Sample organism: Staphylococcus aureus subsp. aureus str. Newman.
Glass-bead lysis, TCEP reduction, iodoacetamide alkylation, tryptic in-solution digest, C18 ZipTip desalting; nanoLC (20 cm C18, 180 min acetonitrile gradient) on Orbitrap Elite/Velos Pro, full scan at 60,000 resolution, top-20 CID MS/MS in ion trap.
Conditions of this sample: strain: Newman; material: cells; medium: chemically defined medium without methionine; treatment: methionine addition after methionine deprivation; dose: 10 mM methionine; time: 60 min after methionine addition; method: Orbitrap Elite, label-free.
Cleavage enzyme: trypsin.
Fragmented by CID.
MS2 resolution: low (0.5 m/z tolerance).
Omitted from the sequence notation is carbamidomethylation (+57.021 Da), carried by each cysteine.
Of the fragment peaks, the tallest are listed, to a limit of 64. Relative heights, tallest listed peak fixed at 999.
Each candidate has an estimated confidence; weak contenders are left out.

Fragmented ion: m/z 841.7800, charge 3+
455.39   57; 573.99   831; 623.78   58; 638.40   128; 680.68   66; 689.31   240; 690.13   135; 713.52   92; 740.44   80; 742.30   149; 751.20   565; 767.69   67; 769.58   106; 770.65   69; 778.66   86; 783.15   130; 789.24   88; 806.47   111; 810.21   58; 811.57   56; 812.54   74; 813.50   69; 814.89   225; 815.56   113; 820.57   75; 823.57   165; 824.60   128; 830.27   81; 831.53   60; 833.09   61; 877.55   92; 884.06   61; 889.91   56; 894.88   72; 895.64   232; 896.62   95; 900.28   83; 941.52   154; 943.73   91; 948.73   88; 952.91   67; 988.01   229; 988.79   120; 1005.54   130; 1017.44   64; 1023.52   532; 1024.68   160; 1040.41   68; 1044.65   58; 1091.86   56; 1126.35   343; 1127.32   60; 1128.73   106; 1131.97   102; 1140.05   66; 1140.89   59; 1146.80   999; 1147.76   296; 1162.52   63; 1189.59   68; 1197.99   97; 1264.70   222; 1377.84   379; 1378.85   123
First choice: M[Oxidation]ETLFSGIQPSGIPTIGNYIGALK (fairly high, 90%)
Mods: oxidation on M1
Chemical formula: C114H183N27O35S
Precursor mass error: +3.6 ppm
Bonds covered: 9 of 23
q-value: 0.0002
Observed mass: 2522.318 Da
Order taken from the database: M1-L4, G7-I8, P10-G12, P14-T15, I16-G17, N18-K24
Assigned peaks:
455.39   57 "?"; 573.99   831 "y11++"; 623.78   58 "?"; 638.40   128 "b5"; 680.68   66 "?"; 689.31   240 "b13++"; 690.13   135 "?"; 713.52   92 "?"; 740.44   80 "?"; 742.30   149 "?"; 751.20   565 "y15++"; 767.69   67 "?"; 769.58   106 "?"; 770.65   69 "?"; 778.66   86 "y7"; 783.15   130 "?"; 789.24   88 "?"; 806.47   111 "?"; 810.21   58 "?"; 811.57   56 "?"; 812.54   74 "?"; 813.50   69 "?"; 814.89   225 "y16++"; 815.56   113 "?"; 820.57   75 "?"; 823.57   165 "?"; 824.60   128 "?"; 830.27   81 "?"; 831.53   60 "?"; 833.09   61 "?"; 877.55   92 "b8-H2O"; 884.06   61 "?"; 889.91   56 "?"; 894.88   72 "?"; 895.64   232 "b8"; 896.62   95 "b8 isotope"; 900.28   83 "y18++"; 941.52   154 "?"; 943.73   91 "y19++"; 948.73   88 "y9"; 952.91   67 "?"; 988.01   229 "?"; 988.79   120 "?"; 1005.54   130 "b9-H2O"; 1017.44   64 "y20++"; 1023.52   532 "b9"; 1024.68   160 "b9 isotope"; 1040.41   68 "?"; 1044.65   58 "?"; 1091.86   56 "?"; 1126.35   343 "?"; 1127.32   60 "?"; 1128.73   106 "y11-H2O"; 1131.97   102 "?"; 1140.05   66 "?"; 1140.89   59 "?"; 1146.80   999 "y11"; 1147.76   296 "y11 isotope"; 1162.52   63 "?"; 1189.59   68 "?"; 1197.99   97 "?"; 1264.70   222 "b12"; 1377.84   379 "b13"; 1378.85   123 "b13 isotope"